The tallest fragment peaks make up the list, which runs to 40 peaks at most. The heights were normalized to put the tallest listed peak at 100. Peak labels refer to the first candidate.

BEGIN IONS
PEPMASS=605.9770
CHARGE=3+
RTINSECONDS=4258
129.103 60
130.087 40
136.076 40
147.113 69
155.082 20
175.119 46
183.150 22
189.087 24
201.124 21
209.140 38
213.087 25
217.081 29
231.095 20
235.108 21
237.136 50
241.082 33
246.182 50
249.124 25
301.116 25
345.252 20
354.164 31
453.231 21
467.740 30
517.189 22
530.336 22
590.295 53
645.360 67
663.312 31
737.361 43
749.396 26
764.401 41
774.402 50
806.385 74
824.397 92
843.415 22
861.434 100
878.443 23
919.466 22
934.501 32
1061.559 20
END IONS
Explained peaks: 861.43: y8; 824.40: b7-H2O; 147.11: y1; 645.36: y6; 129.10: y1-H2O; 590.30: b5-H2O; 237.14: internal VH; 246.18: y2; 774.40: y7; 737.36: b6-H2O; 130.09: y1-NH3; 209.14: internal VH-CO; 241.08: b2-H2O; 354.16: b3-H2O; 217.08: internal SE; 301.12: internal DNA; 189.09: internal SE-CO; 530.34: y5; 201.12: internal SI; 235.11: internal FS; 453.23: b4-H2O; 1061.56: y10; 345.25: y3
Proposed peptide: EEIVHFSISEDNAVVK [99%]
Mods: none | Chemical formula: C80H126N20O28 | Theoretical neutral mass: 1814.9050 Da | Explained intensity: 65% | Cleavages seen: 8 of 15 | Order taken from the database: E1-F6, S7-I8, N12-A13

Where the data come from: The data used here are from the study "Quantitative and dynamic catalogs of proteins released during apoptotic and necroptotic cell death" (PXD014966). This sample is of Homo sapiens origin. Experimental condition: time: 7 h; method: label-free. Protein cleavage by trypsin. Spectra were acquired by HCD fragmentation.